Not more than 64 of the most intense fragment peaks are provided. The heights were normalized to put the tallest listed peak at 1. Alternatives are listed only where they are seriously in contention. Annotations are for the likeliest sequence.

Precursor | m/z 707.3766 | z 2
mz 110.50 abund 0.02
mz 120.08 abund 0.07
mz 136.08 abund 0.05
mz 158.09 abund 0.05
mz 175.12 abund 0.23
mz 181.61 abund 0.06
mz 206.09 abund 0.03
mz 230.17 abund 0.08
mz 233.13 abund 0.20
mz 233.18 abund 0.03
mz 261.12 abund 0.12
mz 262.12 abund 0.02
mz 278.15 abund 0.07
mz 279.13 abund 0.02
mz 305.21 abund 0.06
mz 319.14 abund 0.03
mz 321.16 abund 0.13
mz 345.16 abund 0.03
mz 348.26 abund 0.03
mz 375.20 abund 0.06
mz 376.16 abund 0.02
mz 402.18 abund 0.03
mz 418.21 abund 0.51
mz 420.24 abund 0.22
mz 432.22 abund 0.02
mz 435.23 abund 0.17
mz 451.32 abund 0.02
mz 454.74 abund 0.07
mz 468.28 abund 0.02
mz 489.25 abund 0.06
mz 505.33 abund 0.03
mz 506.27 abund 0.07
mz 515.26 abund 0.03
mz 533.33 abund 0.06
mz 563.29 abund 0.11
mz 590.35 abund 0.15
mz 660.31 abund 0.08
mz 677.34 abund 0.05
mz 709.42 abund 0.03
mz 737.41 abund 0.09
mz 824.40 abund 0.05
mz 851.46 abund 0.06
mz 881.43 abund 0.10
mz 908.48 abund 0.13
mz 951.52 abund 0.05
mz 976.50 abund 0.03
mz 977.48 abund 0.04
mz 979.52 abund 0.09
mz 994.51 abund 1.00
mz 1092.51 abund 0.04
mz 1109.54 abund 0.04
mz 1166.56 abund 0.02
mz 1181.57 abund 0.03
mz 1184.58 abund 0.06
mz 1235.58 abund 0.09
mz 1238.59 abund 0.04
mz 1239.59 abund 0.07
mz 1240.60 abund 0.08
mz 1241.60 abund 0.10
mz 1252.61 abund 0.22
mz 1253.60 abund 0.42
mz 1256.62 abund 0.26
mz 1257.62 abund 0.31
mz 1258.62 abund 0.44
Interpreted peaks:
994.51	y9
418.21	y3-17
175.12	y1
420.24	b1
233.13	internal-PY-28
435.23	y3
590.35	b3
321.16	y2-17
908.48	b6
261.12	internal-PY
563.29	y5
881.43	y8
979.52	b7
737.41	b4
660.31	y6-17
120.08	imm. F
506.27	y4
489.25	y4-17
305.21	cleaved tag
851.46	b5
533.33	b2
824.40	y7
677.34	y6
951.52	a7
158.09	y1-17
136.08	imm. Y
977.48	y9-17
319.14	internal-GFN
709.42	a4
505.33	a2
262.12	internal-FN
432.22	internal-LGFN
376.16	internal-GFNG
Best hit: (+304.21)-DLGFNGAPYR 99%
Mods: a TMTpro tag on the N-terminus
Calculated mass: 1412.7373 Da
Mass error: +0.9 ppm
Backbone bonds with an ion: 8 of 9
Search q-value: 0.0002
Taxon: Homo sapiens
Precursor neutral mass: 1412.739 Da

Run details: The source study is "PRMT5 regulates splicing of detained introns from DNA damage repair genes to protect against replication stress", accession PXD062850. Sample: Homo sapiens. The study asks why Merkel cell carcinoma cells are sensitive to PRMT5 inhibition. Cells were treated with a PRMT5 inhibitor for 4, 8 or 12 days and profiled by multiplexed TMT proteomics, alongside CRISPR screening and transcriptome analysis of detained intron splicing. The sample: material: Merkel cell carcinoma cells. For digestion, trypsin was used. Data were collected with HCD fragmentation on Orbitrap Eclipse.